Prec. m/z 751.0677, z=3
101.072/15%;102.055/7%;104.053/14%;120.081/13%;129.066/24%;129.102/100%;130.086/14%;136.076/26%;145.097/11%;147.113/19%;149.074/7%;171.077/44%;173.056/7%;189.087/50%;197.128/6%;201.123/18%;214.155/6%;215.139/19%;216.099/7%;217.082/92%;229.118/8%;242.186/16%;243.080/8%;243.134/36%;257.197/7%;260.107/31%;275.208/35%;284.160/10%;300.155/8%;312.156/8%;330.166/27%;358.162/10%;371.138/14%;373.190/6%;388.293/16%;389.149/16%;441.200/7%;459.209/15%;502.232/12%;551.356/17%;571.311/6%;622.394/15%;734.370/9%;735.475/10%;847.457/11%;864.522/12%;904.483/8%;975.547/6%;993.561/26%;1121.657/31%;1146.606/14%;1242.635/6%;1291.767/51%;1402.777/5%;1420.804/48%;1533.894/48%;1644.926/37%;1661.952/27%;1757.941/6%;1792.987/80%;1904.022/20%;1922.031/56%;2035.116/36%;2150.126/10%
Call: TDLEMQIEGLKEELAYLKK
Confidence: 99%
Modified residues: none; Precursor mass error: -0.2 ppm; Cleavages seen: 17 of 18; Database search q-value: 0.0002; Observed mass: 2250.181 Da; Order not fixed by the main ion series: G9-L10
Peak assignments: 101.072: imm. Q; 102.055: imm. E; 104.053: imm. M; 129.102: y1-H2O; 130.086: y1-NH3; 136.076: imm. Y; 147.113: y1; 189.087: a2; 201.123: int DL-CO; 215.139: int LE-CO; 217.082: b2; 229.118: int DL; 242.186: int LK; 243.134: int LE; 257.197: y2-H2O; 260.107: int MQ; 275.208: y2; 300.155: int IEG; 312.156: b3-H2O; 330.166: b3; 358.162: int DLE; 371.138: int EMQ-H2O; 373.190: int MQI; 388.293: y3; 389.149: int EMQ; 441.200: b4-H2O; 459.209: b4; 502.232: int LEMQ; 551.356: y4; 622.394: y5; 735.475: y6; 864.522: y7; 975.547: y8-H2O; 993.561: y8; 1121.657: y9; 1291.767: y11; 1420.804: y12; 1533.894: y13; 1644.926: y14-NH3; 1661.952: y14; 1792.987: y15; 1904.022: y16-H2O; 1922.031: y16; 2035.116: y17; 2150.126: y18

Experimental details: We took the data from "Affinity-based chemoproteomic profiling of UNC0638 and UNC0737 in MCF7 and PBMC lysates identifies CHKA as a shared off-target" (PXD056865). The sample derives from Homo sapiens. Digestion protease: trypsin. The experiment used Q Exactive as its mass spectrometer. Where isotope peaks gave a fragment's charge, it was converted to its singly charged m/z.